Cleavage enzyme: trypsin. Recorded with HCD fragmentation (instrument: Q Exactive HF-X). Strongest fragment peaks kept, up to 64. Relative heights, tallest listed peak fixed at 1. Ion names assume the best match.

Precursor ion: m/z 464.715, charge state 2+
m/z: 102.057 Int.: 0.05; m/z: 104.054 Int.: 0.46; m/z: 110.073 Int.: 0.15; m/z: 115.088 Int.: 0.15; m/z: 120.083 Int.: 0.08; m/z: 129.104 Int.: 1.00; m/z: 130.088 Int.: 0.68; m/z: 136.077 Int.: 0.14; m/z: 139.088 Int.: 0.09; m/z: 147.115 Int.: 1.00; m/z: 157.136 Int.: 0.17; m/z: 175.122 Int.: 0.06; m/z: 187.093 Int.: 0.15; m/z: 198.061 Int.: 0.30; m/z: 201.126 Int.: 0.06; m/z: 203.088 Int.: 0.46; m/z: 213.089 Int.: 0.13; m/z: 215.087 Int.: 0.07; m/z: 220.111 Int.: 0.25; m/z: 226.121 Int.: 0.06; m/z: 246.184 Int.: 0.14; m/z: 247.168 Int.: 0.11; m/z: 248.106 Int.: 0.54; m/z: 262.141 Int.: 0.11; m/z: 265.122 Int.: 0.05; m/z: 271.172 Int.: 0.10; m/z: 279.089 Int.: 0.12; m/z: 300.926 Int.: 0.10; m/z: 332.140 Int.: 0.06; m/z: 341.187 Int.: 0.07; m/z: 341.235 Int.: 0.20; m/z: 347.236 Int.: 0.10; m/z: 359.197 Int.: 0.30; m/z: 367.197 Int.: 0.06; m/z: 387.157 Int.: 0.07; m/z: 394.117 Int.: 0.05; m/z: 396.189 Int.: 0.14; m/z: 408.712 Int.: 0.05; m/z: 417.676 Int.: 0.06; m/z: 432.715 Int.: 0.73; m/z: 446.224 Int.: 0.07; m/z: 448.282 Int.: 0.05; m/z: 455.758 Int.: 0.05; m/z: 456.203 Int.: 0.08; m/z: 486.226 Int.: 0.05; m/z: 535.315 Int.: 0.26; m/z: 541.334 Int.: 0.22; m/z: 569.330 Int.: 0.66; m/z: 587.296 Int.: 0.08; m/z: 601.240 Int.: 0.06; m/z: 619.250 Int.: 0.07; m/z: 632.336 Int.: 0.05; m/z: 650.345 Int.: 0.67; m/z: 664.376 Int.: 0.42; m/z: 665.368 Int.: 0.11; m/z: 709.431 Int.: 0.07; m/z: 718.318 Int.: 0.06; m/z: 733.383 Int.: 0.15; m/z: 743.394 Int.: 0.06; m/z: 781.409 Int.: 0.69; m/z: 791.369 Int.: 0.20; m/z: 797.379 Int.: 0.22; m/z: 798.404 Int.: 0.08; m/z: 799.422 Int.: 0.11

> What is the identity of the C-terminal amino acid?
Lysine (K).

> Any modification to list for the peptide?
Yes. Reportable: oxidation on M2.

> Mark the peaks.
104.054 is immonium M, 129.104 is y1-H2O, 130.088 is y1-NH3, 147.115 is y1, 215.087 is b2-CH4SO, 246.184 is y2, 279.089 is b2, 347.236 is y3, 394.117 is b3, 432.715 is precursor-CH4SO++, 448.282 is y4, 456.203 is precursor-NH3++, 535.315 is y5, 619.250 is b6-CH4SO, 632.336 is y6-H2O, 650.345 is y6, 718.318 is b7-CH4SO, 733.383 is y7-CH4SO, 797.379 is y7

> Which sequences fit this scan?
MM(ox)DSTTVK
ID confidence: fairly high
Alternatives: M(ox)MDSTTVK, very low
Looks chimeric with: ALRPMPDK, 2+, precursor 464.26. Ions: 262.141 is y2, 341.235 is b3, 359.197 is y3, 569.330 is b5, 587.296 is y5, 743.394 is y6, 781.409 is b7